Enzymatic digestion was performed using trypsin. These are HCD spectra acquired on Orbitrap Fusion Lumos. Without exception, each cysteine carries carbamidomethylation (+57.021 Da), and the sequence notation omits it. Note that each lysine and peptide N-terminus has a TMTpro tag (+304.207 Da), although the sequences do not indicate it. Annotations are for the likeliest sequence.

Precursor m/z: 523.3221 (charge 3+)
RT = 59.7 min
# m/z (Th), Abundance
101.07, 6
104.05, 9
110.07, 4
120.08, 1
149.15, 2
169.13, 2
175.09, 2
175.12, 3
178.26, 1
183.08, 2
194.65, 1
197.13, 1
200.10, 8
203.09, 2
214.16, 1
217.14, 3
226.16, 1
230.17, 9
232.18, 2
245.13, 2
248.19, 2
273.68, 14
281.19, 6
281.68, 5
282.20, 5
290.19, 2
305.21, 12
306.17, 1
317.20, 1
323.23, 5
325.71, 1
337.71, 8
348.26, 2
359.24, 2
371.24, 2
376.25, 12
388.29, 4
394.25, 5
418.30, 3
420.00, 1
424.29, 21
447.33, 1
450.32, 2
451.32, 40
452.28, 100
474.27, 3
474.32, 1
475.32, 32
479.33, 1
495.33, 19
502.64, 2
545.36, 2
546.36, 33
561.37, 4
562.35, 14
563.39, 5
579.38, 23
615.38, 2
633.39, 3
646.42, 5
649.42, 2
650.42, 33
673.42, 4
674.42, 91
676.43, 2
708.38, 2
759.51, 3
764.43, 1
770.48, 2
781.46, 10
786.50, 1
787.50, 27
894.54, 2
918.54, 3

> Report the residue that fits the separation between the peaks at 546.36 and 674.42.
Gap 128.06: glutamine (Q), residue mass 128.06.

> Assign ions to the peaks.
451.32 = y1, 226.16 = y1(2+), 579.38 = y2, 290.19 = y2(2+), 650.42 = y3, 325.71 = y3(2+), 781.46 = y4, 894.54 = y5, 376.25 = b1, 475.32 = b2, 546.36 = b3, 674.42 = b4, 787.50 = b5, 918.54 = b6, 561.37 = y2-H2O, 562.35 = y2-NH3, 281.68 = y2-NH3(2+), 633.39 = y3-NH3, 317.20 = y3-NH3(2+), 764.43 = y4-NH3, 770.48 = b5-NH3, 348.26 = a1, 447.33 = a2, 646.42 = a4, 759.51 = a5, 175.09 = internal-MA-CO, 200.10 = internal-AQ, 203.09 = internal-MA, 217.14 = internal-LM-CO, 245.13 = internal-LM, 101.07 = Q immonium, 104.05 = M immonium, 305.21 = intact tag

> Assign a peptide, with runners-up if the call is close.
AVAQLMAQK
Reliability: 99%

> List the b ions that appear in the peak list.
b1, b2, b3, b4, b5 and b6.

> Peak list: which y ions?
y1, y2, y3, y4 and y5.

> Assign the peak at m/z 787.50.
The peak at m/z 787.50 is the ion b5, which here means the first 5 residues (AVAQL), charge 1+.

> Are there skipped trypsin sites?
There are none.